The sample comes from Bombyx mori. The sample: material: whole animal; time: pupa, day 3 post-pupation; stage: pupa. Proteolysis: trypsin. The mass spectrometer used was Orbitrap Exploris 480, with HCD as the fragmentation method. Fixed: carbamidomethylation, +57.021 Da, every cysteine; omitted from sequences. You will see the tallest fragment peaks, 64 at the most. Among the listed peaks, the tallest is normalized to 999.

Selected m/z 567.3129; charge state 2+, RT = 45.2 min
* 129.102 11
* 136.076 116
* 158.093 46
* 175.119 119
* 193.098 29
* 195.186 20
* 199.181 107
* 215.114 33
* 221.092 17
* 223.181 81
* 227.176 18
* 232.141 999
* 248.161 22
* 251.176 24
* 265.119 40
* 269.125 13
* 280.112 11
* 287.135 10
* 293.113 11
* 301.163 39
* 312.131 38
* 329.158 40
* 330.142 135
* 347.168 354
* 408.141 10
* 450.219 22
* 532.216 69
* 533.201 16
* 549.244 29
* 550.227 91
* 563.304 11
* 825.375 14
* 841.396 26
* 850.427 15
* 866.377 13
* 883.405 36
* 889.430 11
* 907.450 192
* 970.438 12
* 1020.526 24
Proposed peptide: IIGGSTTTIDR
How sure: 0.90
PTMs: none
Formula: C47H84N14O18
Monoisotopic mass: 1132.6088 Da
Precursor mass error: +2.2 ppm
Intensity explained: 18%
Bond coverage: 4 of 10
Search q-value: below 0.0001
Identified fragments:
* 129.102 11 <unassigned>
* 136.076 116 <unassigned>
* 158.093 46 <y1-NH3>
* 175.119 119 <y1>
* 193.098 29 <unassigned>
* 195.186 20 <unassigned>
* 199.181 107 <a2>
* 215.114 33 <unassigned>
* 221.092 17 <unassigned>
* 223.181 81 <unassigned>
* 227.176 18 <b2>
* 232.141 999 <unassigned>
* 248.161 22 <unassigned>
* 251.176 24 <unassigned>
* 265.119 40 <unassigned>
* 269.125 13 <unassigned>
* 280.112 11 <unassigned>
* 287.135 10 <unassigned>
* 293.113 11 <unassigned>
* 301.163 39 <unassigned>
* 312.131 38 <unassigned>
* 329.158 40 <unassigned>
* 330.142 135 <unassigned>
* 347.168 354 <unassigned>
* 408.141 10 <unassigned>
* 450.219 22 <unassigned>
* 532.216 69 <unassigned>
* 533.201 16 <unassigned>
* 549.244 29 <unassigned>
* 550.227 91 <unassigned>
* 563.304 11 <unassigned>
* 825.375 14 <unassigned>
* 841.396 26 <unassigned>
* 850.427 15 <y8>
* 866.377 13 <unassigned>
* 883.405 36 <unassigned>
* 889.430 11 <y9-H2O>
* 907.450 192 <y9>
* 970.438 12 <unassigned>
* 1020.526 24 <y10>
Apparently also in the isolation window: YEDYISDTK/2 at m/z 567.25, with y2 (248.16), b2 (293.11), b3 (408.14), y4 (450.22), y5 (563.30), y7 (841.40), y8 (970.44)